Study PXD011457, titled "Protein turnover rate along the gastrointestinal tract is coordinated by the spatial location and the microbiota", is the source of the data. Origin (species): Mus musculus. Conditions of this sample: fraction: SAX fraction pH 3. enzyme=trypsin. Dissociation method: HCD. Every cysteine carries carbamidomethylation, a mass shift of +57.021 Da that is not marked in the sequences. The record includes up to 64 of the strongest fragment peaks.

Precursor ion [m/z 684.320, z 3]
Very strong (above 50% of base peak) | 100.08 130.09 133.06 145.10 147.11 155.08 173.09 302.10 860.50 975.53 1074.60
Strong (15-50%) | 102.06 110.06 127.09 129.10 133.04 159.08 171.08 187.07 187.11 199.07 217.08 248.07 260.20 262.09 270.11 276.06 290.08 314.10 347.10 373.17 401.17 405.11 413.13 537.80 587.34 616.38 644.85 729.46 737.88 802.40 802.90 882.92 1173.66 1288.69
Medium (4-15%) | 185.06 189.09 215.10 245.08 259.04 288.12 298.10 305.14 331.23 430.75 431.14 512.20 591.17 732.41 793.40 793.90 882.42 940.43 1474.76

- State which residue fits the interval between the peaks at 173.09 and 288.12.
  Between the peaks lies a gap of 115.03, matching aspartate (D), for which the residue mass is 115.03.

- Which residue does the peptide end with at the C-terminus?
  Lysine (K)

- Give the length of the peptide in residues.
  A total of 18 residues.

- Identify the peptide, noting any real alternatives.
  ATDCEGEDVVDMLREAIK
Confidence: 0.99

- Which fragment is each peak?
  102.06 immonium E; 129.10 y1-H2O; 130.09 y1-NH3; 133.04 immonium C(cam); 145.10 a2; 147.11 y1; 155.08 b2-H2O; 159.08 internal EG-CO; 173.09 b2; 187.07 internal EG; 187.11 internal DV-CO; 189.09 internal TD-CO; 199.07 internal TD-H2O; 215.10 internal DV; 217.08 internal TD; 245.08 internal ED; 248.07 internal DC-CO; 260.20 y2; 262.09 internal CE-CO; 270.11 b3-H2O; 276.06 internal DC; 288.12 b3; 290.08 internal CE; 302.10 internal GED; 331.23 y3; 347.10 internal CEG; 401.17 internal GEDV; 405.11 internal DCE; 430.75 y7²⁺; 431.14 internal EGED; 537.80 y9²⁺; 587.34 y10²⁺; 616.38 y5; 644.85 y11²⁺; 729.46 y6; 737.88 y13²⁺; 793.40 y14-H2O²⁺; 793.90 y14-H2O²⁺ iso1; 802.40 y14²⁺; 802.90 y14²⁺ iso1; 860.50 y7; 882.42 y15²⁺; 882.92 y15²⁺ iso1; 975.53 y8; 1074.60 y9; 1173.66 y10; 1288.69 y11; 1474.76 y13